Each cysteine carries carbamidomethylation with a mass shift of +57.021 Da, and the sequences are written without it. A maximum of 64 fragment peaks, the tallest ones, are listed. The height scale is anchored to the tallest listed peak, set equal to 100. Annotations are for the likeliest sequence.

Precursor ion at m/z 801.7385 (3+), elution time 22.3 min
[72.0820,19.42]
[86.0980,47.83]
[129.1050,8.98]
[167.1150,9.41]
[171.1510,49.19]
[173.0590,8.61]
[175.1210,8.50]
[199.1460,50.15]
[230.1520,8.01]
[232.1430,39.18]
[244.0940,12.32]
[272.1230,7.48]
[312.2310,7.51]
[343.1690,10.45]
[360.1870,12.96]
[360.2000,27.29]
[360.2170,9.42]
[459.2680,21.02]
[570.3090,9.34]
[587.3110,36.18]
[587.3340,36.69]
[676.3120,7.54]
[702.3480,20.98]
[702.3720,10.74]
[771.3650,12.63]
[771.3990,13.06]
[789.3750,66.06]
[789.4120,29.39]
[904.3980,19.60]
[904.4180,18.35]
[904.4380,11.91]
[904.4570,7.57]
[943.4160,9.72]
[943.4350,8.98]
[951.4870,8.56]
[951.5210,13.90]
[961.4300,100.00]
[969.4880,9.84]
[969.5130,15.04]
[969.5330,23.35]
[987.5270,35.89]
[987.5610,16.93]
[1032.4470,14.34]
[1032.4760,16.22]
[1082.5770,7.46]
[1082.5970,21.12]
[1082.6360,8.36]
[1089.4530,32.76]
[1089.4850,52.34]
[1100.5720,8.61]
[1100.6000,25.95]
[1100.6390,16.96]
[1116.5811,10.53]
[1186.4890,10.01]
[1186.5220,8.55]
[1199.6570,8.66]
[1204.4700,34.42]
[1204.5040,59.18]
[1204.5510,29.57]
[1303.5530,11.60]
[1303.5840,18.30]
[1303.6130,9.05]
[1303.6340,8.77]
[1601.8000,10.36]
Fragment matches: 175.1210 (y1 +R); 232.1430 (y2 +G); 360.2000 (y3 +Q); 459.2680 (y4 +V); 587.3340 (y5 +Q); 702.3480 (y6 +D); 789.3750 (y7 +S); 904.4180 (y8 +D); 961.4300 (y9 +G); 1032.4760 (y10 +A); 1089.4850 (y11 +G); 1204.5040 (y12 +D); 1303.5840 (y13 +V); 199.1460 (b2 +VV); 312.2310 (b3 +I); 987.5270 (b9); 1100.6390 (b10 +I); 343.1690 (y3-NH3); 570.3090 (y5-NH3); 771.3650 (y7-H2O); 943.4160 (y9-H2O); 1186.5220 (y12-H2O); 969.5330 (b9-H2O); 1082.5970 (b10-H2O); 171.1510 (a2); 230.1520 (internal TK); 244.0940 (internal DQ); 272.1230 (internal VDG); 72.0820 (imm V); 86.0980 (imm L/I)
Potential peptides:
* VVITKDETTIVDGAGDSDQVQGR, 99%
Mods: none | Calculated mass: 2402.1925 Da | Error: +0.5 ppm | Backbone bonds with an ion: 16 of 22 | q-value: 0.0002 | Protein: Chaperonin GroEL (groL, A0A423V5M7) | Species: Streptomyces globisporus | Residues whose order the peaks leave open: T4-T9

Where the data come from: The origin of the sample is Streptomyces globisporus. The sample: material: mycelium; setting: rhizosphere isolate of wild medicinal plants; medium: ISP-4 broth; time: 3 days growth; extract: intracellular proteins, tryptic digest. Digestion was done with trypsin. The mass spectrometer was TripleTOF 5600.